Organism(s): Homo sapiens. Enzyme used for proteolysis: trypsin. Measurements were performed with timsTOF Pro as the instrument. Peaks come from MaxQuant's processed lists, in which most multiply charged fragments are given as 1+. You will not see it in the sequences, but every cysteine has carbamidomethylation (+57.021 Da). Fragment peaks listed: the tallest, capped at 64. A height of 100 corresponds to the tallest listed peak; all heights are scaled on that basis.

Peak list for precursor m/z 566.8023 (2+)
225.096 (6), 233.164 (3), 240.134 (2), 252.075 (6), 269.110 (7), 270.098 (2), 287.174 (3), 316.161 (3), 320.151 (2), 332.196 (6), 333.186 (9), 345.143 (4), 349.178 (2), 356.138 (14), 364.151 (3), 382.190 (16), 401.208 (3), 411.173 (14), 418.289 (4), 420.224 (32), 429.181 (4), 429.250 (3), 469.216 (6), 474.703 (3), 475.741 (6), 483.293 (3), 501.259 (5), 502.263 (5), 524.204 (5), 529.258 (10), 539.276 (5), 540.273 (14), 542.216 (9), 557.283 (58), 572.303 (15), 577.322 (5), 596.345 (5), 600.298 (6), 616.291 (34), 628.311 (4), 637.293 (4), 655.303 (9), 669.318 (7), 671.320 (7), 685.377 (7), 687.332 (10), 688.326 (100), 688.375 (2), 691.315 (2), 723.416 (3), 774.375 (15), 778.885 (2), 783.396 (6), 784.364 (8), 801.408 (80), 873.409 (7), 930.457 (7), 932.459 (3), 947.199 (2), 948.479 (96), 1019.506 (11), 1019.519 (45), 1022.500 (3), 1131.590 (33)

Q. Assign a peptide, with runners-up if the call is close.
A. LAFLMHSWK
Conf.: 99%
Also possible: none in contention

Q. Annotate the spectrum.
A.
| m/z | ion |
|---|---|
| 688.326 | y5 |
| 948.479 | y7 |
| 801.408 | y6 |
| 557.283 | y4 |
| 1019.519 | y8 |
| 420.224 | y3 |
| 382.190 | internal LMH |
| 356.138 | internal MHS |
| 529.258 | internal FLMH |
| 542.216 | internal MHSW |
| 930.457 | y7-H2O |
| 783.396 | y6-H2O |
| 332.196 | b3 |
| 539.276 | y4-H2O |
| 501.259 | y8-H2O++ |
| 316.161 | y2-NH3 |
| 401.208 | y6++ |

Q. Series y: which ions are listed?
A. y3, y4, y5, y6, y7 and y8.

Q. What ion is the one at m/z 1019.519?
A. m/z 1019.519 = y8; the last 8 residues (AFLMHSWK), charge 1+.